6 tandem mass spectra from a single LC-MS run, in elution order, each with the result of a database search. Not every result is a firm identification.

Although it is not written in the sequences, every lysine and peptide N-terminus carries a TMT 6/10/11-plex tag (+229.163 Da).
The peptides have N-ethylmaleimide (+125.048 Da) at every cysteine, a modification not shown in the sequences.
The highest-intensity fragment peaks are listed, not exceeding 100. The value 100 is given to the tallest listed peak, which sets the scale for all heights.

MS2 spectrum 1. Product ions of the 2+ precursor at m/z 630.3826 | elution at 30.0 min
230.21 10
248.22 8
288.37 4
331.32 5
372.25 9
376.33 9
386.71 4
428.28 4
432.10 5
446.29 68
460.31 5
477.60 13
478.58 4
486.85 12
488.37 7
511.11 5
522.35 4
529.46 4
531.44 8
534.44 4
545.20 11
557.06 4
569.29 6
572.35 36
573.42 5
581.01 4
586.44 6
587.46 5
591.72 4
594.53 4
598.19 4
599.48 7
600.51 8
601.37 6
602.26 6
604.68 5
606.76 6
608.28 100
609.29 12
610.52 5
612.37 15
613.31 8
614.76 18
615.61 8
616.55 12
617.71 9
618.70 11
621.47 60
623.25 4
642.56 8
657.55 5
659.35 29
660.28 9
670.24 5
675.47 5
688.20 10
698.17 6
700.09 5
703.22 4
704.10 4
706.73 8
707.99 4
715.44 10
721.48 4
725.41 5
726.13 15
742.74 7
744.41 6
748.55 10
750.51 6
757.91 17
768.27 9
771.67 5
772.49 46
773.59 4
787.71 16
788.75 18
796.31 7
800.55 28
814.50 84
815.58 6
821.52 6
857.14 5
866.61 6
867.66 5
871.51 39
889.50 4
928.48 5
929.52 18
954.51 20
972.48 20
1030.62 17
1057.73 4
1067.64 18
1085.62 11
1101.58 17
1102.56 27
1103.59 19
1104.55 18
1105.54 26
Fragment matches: y4 (488.37), y6 (715.44), y7 (814.50), y8 (929.52), b1 (331.32), b2 (446.29), b3 (545.20), b4 (659.35), b5 (772.49), b6 (871.51), b7 (972.48), b8 (1085.62), y3-NH3 (372.25), b2-H2O (428.28), b7-H2O (954.51), b8-H2O (1067.64), a5 (744.41), p-H2O²⁺ (621.47), b4 iso1 (660.28), b5 iso1 (773.59), y7 iso1 (815.58)
Putative peptide: TDVNIVTIR
Confidence: almost certain
Mods: only the fixed ones
Chemical formula: C52[13C]4H99N14[15N]O17
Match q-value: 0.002

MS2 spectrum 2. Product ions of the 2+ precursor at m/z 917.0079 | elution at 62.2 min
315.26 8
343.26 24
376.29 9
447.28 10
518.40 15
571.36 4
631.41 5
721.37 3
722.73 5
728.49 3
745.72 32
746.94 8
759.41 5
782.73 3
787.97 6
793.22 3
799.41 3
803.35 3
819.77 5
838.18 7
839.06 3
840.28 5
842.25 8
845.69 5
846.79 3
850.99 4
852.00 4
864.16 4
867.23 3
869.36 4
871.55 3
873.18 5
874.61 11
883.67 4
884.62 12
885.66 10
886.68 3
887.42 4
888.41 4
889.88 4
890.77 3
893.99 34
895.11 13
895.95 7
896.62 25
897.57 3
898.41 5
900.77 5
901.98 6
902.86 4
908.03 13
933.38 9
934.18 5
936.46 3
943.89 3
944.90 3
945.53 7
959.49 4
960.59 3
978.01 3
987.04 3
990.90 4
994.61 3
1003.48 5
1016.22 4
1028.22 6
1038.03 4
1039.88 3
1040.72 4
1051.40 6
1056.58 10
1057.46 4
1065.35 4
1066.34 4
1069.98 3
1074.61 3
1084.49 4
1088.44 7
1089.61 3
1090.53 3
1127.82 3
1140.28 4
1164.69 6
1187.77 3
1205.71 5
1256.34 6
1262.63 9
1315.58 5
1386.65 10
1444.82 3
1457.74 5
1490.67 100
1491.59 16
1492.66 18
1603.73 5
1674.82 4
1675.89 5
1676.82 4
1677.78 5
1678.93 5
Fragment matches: y1 (376.29), y2 (447.28), y3 (518.40), y4 (631.41), y6 (874.61), y7 (945.53), y8 (1074.61), y9 (1205.71), y10 (1262.63), y12 (1490.67), y12²⁺ (745.72), b1 (343.26), b3 (571.36), b5 (759.41), b7 (959.49), b8 (1088.44), b10 (1315.58), b11 (1386.65), b12 (1457.74), y5-NH3 (728.49), y8-H2O (1056.58), a1 (315.26), p-H2O²⁺ (908.03), y8-H2O iso1 (1057.46), b8 iso1 (1089.61), y12 iso1 (1491.59)
Putative peptide: LPMGMT[Formyl]AENLAAK
Confidence: highly likely
Mods: formylation on T6
Chemical formula: C74[13C]8H139N17[15N]2O23S2
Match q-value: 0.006

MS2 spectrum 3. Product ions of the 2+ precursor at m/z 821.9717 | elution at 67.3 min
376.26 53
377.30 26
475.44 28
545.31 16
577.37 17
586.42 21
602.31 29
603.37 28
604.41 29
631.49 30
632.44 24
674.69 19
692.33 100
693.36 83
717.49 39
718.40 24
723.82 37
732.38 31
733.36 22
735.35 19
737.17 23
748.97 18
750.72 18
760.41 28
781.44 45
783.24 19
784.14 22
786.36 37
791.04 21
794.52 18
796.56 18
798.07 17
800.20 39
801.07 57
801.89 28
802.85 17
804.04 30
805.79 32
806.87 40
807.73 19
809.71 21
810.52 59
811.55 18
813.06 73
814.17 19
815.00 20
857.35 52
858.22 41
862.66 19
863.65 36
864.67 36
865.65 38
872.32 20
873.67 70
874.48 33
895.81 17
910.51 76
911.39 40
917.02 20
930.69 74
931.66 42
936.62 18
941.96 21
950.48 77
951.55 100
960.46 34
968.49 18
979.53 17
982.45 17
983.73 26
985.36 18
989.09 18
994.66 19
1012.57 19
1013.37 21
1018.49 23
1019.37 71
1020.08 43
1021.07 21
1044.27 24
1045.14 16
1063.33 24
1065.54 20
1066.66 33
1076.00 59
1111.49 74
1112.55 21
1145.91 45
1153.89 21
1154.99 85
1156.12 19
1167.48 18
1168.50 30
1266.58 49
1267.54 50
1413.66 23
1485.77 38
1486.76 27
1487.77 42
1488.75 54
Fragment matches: y1 (376.26), y2 (475.44), y4 (631.49), y5 (732.38), y6 (863.65), y7 (950.48), y8 (1065.54), b3 (577.37), b4 (692.33), b6 (910.51), b9 (1167.48), b10 (1266.58), b6 iso1 (911.39)
Putative peptide: FSIDSMTGVVK picked at isotope +1
Confidence: highly likely
Mods: only the fixed ones
Chemical formula: C68[13C]8H126N14[15N]2O21S
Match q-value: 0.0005

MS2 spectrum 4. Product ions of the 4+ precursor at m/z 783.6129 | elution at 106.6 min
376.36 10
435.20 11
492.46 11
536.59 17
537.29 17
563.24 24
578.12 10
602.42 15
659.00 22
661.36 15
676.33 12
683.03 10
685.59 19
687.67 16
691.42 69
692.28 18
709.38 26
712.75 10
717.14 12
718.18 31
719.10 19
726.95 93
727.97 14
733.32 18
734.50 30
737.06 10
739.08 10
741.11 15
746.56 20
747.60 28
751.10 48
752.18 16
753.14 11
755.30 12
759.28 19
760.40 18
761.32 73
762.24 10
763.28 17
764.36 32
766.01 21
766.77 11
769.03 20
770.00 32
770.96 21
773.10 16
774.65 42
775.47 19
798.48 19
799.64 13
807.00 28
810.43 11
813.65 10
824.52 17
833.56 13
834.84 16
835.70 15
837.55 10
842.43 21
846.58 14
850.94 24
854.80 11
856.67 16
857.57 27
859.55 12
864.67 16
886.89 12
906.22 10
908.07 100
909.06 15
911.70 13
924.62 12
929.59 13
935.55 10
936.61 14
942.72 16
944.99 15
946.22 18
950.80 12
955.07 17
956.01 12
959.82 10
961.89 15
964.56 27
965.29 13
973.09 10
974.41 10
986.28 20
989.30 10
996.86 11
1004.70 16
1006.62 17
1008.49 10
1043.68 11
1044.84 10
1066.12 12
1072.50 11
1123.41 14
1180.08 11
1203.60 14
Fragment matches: y3 (435.20), y4 (563.24), y5 (676.33), y8 (1008.49), y9 (1123.41), y12²⁺ (733.32), y13²⁺ (807.00), y14²⁺ (857.57), y15²⁺ (908.07), y16²⁺ (964.56), b7 (1072.50), b8 (1203.60), b12²⁺ (833.56), b14²⁺ (955.07), b15²⁺ (1004.70)
Putative peptide: EAQNTCAMLTTFNEVDMSNIQEMR picked at isotope +1
Confidence: almost certain
Mods: only the fixed ones
Chemical formula: C126[13C]4H209N34[15N]O46S4
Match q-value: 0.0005

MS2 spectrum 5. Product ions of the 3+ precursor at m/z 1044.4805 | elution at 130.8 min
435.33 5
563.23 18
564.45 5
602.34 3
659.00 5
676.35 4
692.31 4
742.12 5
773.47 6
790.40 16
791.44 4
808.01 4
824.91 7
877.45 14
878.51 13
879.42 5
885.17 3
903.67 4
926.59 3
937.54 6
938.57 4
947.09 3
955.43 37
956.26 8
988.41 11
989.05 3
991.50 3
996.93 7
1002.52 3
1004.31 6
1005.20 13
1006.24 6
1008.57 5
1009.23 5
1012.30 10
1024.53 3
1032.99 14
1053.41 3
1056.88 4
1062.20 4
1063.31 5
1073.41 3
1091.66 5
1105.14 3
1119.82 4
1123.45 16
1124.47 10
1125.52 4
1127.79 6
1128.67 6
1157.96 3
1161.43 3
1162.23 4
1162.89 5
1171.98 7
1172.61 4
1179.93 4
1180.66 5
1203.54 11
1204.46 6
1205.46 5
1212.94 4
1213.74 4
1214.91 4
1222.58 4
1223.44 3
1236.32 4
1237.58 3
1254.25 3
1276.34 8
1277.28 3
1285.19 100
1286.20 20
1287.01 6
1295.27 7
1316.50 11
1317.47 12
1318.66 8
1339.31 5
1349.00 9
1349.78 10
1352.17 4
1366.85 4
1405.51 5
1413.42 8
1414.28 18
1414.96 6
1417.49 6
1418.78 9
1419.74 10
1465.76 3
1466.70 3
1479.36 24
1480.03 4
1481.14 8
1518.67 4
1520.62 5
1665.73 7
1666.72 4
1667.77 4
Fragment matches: y3 (435.33), y4 (563.23), y5 (676.35), y6 (790.40), y7 (877.45), y8 (1008.57), y9 (1123.45), y10 (1222.58), y12 (1466.70), b5 (773.47), b8 (1203.54), b9 (1316.50), b11 (1518.67), b12 (1665.73), b14²⁺ (955.43), b15²⁺ (1005.20), b20²⁺ (1285.19), b21²⁺ (1349.00), b22²⁺ (1413.42), b23²⁺ (1479.36), b20-H2O²⁺ (1276.34), y6 iso1 (791.44), y9 iso1 (1124.47), y10 iso1 (1223.44), b12 iso1 (1666.72)
Putative peptide: EAQNTCAMLTTFN[Deamidated]EVDMSNIQEMR
Confidence: about even
Not ruled out: EAQN[Deamidated]TCAMLTTFNEVDMSNIQEMR (less likely); EAQ[Deamidated]NTCAMLTTFNEVDMSNIQEMR (less likely); EAQNTCAMLTTFNEVDMSNIQEMR picked at isotope +1 (less likely)

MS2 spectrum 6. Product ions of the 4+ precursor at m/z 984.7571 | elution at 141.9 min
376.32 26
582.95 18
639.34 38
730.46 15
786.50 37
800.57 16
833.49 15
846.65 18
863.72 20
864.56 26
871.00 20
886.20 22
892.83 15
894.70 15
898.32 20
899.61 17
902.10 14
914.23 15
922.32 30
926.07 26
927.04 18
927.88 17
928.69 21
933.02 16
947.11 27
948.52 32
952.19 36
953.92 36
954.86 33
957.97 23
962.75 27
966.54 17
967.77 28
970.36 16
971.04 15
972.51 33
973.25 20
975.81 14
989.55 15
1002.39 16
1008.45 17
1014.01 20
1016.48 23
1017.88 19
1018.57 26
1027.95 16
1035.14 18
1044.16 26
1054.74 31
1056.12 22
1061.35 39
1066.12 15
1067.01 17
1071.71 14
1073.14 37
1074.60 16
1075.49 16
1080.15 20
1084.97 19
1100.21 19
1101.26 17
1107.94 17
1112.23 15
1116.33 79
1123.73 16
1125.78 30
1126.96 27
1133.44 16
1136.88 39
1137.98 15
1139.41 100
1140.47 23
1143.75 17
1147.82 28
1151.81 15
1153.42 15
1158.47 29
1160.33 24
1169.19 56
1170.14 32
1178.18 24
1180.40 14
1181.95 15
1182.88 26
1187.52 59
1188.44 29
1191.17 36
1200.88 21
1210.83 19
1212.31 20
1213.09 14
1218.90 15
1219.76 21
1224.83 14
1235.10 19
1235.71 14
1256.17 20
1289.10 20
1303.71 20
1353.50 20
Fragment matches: y1 (376.32), y7 (1016.48), y16²⁺ (1169.19), y18²⁺ (1256.17)
Putative peptide: VSYPLCFIFSSPVGCKPEQQMMYAGSK picked at isotope +1
Confidence: less likely

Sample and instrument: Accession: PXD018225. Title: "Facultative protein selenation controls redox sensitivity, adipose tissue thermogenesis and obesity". Sample source (organism): Mus musculus. Enzyme: trypsin. Fragmentation was carried out by CID, with LTQ Orbitrap Velos as the instrument. MS2 resolution: low (0.5 m/z tolerance).